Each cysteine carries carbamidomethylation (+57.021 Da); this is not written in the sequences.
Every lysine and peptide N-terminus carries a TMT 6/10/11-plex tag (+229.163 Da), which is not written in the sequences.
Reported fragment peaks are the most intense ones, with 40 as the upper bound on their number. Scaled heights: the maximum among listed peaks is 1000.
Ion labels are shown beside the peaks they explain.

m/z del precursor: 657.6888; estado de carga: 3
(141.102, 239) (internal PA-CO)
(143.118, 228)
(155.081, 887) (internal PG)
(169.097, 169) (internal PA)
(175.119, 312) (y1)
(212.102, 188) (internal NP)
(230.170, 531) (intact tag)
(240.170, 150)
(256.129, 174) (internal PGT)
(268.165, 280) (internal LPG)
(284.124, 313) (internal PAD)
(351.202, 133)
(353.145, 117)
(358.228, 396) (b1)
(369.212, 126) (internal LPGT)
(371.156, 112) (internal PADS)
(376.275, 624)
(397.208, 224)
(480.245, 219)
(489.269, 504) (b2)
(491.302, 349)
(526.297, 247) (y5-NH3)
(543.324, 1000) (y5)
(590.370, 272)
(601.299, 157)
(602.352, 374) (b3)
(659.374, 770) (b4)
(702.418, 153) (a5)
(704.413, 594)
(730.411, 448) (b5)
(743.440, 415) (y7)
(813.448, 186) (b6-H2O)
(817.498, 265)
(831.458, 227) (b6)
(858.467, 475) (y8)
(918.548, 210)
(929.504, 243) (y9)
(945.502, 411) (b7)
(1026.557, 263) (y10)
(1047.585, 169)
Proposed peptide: QMLGATNPADSLPGTIR
Match probability: 0.99
Theoretical neutral mass: 1970.0458 Da; Protein match: Nucleoside diphosphate kinase (awd, P08879); Protein positions: 90-106; Organism: Drosophila melanogaster; Observed mass: 1970.045 Da; Order not shown by the fragments: S11-L12, P13-I16

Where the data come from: The biological source of the sample is Drosophila melanogaster. Experimental condition: material: embryos; time: 18-24 h after egg laying; extract: anti-HA immunoprecipitation; mixed conditions: BRWD3-HA IP and Oregon-R control IP, 3 replicates each. The protease here was trypsin. Instrument: Orbitrap Fusion (fragmentation by HCD).